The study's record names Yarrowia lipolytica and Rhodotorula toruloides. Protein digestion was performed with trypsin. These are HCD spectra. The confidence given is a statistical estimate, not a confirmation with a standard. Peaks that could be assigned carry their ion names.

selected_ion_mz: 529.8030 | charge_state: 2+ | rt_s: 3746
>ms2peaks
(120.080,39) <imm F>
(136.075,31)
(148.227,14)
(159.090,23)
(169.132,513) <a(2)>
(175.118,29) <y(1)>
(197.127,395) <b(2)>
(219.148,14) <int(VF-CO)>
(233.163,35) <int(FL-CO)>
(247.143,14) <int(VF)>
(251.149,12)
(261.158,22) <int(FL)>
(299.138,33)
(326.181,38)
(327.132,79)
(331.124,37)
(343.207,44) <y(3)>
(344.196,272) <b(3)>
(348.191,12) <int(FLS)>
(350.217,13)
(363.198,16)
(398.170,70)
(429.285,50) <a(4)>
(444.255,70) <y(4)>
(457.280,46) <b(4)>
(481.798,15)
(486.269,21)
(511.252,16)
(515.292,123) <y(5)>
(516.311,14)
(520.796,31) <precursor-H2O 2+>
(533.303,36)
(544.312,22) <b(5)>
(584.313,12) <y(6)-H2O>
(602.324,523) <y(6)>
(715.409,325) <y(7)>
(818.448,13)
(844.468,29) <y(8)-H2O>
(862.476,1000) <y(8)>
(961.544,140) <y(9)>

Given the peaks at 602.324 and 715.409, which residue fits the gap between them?
Gap of 113.085 observed, consistent with residue mass 113.084 for leucine or isoleucine (L/I).

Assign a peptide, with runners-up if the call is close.
PVFLSATPAR
Chance of being right: 99%

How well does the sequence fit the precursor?
With a calculated m/z of 529.8033, the error comes to -0.5 ppm.

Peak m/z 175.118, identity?
What appears at m/z 175.118 is y(1), namely the last residue (R), charge 1+.

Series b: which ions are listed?
b2, b3, b4 and b5.